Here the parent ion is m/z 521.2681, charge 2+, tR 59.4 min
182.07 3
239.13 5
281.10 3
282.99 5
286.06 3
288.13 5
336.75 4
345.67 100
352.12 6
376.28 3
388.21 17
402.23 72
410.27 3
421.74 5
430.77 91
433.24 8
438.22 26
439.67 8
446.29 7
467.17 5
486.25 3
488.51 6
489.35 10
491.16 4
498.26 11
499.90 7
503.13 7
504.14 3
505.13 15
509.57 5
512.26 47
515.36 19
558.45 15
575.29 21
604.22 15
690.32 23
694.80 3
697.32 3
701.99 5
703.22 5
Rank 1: [+229.1629]-AHHDLGY - 99%
Mods: a TMT 6/10/11-plex tag on the N-terminus
Precursor mass error: -2.5 ppm
Matched intensity: 69%
Bonds covered: 5 of 6
Protein match: Beta-ureidopropionase (Upb1, Q03248)
Annotation: [(182.07, "y1+"), (239.13, "y2+"), (345.67, "b4++"), (352.12, "y3+"), (402.23, "b5++"), (410.27, "a2+"), (430.77, "b6++"), (438.22, "b2+"), (467.17, "y4+"), (512.26, "precursor-H2O++"), (575.29, "b3+"), (604.22, "y5+"), (690.32, "b4+")]

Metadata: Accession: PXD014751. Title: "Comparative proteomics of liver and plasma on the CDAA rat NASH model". The sample was prepared from Rattus norvegicus. The sample: strain: Han Wistar (RjHan:WI); time: 12 weeks on diet; diet: CDAA and CSAA animals mixed in one TMT plex. Protease used: trypsin. Instrument and fragmentation method: Orbitrap Fusion Lumos, CID. The fragment scans are low resolution (about ±0.5 m/z).